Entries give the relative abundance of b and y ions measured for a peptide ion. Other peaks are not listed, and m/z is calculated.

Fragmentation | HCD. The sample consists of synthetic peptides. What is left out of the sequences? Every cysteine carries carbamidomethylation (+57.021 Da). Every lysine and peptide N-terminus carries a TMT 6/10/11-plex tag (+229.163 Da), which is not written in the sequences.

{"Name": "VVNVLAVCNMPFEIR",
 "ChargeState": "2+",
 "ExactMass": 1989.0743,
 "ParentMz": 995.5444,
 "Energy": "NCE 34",
 "mz": [175.119,288.203,329.239,428.307,542.350,641.418,661.367,754.502,792.407,825.540,924.608,1066.481,1165.549,1198.682,1236.586,1329.722,1349.670,1448.739,1562.782,1661.850],
 "intensity": [33,52,100,55,68,72,23,51,15,52,39,23,27,15,41,26,61,17,42,30],
 "ion": ["y1","y2","b1","b2","b3","b4","y5","b5","y6","b6","b7","y8","y9","b9","y10","b10","y11","y12","y13","y14"]}

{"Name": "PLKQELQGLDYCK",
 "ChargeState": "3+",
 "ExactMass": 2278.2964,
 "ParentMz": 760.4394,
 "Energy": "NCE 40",
 "mz": [327.223,376.276,399.286,440.307,463.315,527.837,536.306,584.379,648.408,676.919,699.370,733.461,790.974,797.565,814.397,920.506,925.624,927.481,977.048,984.502,1054.666,1112.561,1167.750,1225.645,1295.809,1352.830,1354.687,1482.746,1580.941],
 "intensity": [2,84,25,23,27,100,46,32,34,30,78,6,39,12,37,6,10,13,3,44,22,13,11,13,5,6,7,5,5],
 "ion": ["b1","y1","b3++","b2","b4++","b5++","y2","b6++","b7++","b8++","y3","b9++","b10++","b3","y4","y11++","b4","y5","y12++","y6","b5","y7","b6","y8","b7","b8","y9","y10","b10"]}

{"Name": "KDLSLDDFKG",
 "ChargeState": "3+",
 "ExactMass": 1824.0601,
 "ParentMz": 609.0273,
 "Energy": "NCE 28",
 "mz": [294.218,351.731,408.273,433.297,451.789,508.331,565.845,580.366,623.358,695.393,696.892,810.419,923.504,1010.536,1123.620,1238.647],
 "intensity": [5,100,30,10,22,28,80,53,94,32,10,13,8,10,18,3],
 "ion": ["b1++","b2++","b3++","y2","b4++","b5++","b6++","y3","b7++","y4","b8++","y5","y6","y7","y8","y9"]}

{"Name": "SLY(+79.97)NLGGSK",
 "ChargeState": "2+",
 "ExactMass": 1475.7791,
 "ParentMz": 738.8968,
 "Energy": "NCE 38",
 "mz": [317.202,376.276,430.286,463.308,520.329,577.351,673.316,690.435,787.359,804.478,900.443,957.464,1014.486,1047.507,1101.518,1160.591],
 "intensity": [78,67,46,24,40,100,22,68,49,40,30,18,12,20,10,18],
 "ion": ["b1","y1","b2","y2","y3","y4","b3","y5","b4","y6","b5","b6","b7","y7","b8","y8"]}

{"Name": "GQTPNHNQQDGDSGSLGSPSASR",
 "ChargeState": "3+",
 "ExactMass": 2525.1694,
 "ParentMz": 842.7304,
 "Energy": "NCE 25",
 "mz": [432.730,489.751,516.298,517.273,553.781,604.305,617.810,661.326,675.323,727.394,761.348,804.864,864.453,876.890,933.432,961.943,1005.496,1005.947,1177.544,1292.571,1420.630],
 "intensity": [42,55,29,56,64,20,61,52,100,26,91,29,22,21,28,29,91,39,63,50,39],
 "ion": ["b6++","b7++","b3","y5","b8++","y6","b9++","y7","b10++","b5","b12++","b13++","b6","b15++","b16++","b17++","y11","y20++","y13","y14","y15"]}